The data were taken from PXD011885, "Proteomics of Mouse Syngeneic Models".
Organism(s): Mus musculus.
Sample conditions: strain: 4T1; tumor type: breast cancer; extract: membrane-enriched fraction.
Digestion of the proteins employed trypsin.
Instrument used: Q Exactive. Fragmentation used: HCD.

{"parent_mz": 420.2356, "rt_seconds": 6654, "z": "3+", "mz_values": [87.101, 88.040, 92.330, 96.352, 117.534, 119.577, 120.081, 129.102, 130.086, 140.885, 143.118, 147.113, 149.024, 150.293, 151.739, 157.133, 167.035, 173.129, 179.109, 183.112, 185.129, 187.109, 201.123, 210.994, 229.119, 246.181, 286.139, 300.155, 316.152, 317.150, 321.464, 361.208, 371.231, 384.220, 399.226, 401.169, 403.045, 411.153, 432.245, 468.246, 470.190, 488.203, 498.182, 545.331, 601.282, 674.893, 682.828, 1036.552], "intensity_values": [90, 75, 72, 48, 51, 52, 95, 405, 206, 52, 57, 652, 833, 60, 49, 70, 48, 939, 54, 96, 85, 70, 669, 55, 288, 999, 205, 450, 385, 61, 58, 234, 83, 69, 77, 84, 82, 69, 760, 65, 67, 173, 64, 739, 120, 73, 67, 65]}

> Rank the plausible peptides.
  SLDLDGIIADVK: 0.99

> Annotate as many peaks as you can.
246.181 y(2), 173.129 a(2), 432.245 y(4), 545.331 y(5), 201.123 b(2), 147.113 y(1), 300.155 internal-IAD, 129.102 y(1)-H2O, 316.152 b(3), 229.119 internal-LD, 361.208 y(3), 130.086 y(1)-NH3, 286.139 internal-LDG, 601.282 b(6), 183.112 b(2)-H2O, 185.129 internal-IA, 401.169 internal-DLDG, 399.226 internal-LDGI, 88.040 immonium D, 157.133 internal-IA-CO

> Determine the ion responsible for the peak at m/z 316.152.
m/z 316.152 is labelled b(3), which refers to the first 3 residues (SLD), charge 1+.

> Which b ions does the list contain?
b2, b3 and b6.

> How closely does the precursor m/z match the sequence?
Calculated m/z: 420.2345; error: +2.6 ppm.